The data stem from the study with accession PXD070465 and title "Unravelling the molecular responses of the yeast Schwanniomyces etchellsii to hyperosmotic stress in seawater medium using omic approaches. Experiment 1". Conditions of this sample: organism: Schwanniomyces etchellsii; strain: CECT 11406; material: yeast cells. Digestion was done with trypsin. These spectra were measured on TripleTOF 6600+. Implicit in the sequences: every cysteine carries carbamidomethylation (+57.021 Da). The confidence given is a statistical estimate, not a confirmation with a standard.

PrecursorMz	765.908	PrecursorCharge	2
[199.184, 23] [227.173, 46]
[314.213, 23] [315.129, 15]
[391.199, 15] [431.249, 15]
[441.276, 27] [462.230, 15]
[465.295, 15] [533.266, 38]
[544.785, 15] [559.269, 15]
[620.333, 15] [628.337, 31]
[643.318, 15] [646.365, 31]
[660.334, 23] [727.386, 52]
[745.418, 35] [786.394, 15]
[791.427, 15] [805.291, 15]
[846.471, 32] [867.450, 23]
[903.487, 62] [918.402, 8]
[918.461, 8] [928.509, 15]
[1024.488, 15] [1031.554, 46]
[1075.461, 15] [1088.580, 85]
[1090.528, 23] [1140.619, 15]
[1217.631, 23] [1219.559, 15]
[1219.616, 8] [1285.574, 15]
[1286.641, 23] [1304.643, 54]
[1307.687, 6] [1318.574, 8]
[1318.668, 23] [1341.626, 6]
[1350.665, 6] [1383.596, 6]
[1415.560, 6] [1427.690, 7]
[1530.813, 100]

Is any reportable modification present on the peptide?
No, nothing to report.

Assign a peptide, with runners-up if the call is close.
ILSEGQGTVIAAESR - 0.99

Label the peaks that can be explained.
{"y3": 391.199, "y4": 462.230, "y5": 533.266, "y7": 745.418, "y8": 846.471, "y9": 903.487, "y10": 1031.554, "y11": 1088.580, "y11++": 544.785, "y12": 1217.631, "y13": 1304.643, "b2": 227.173, "b3": 314.213, "b6": 628.337, "b8": 786.394, "b12": 1140.619, "y13-H2O": 1286.641, "b9-H2O": 867.450, "precursor": 1530.813, "internal EGQ": 315.129}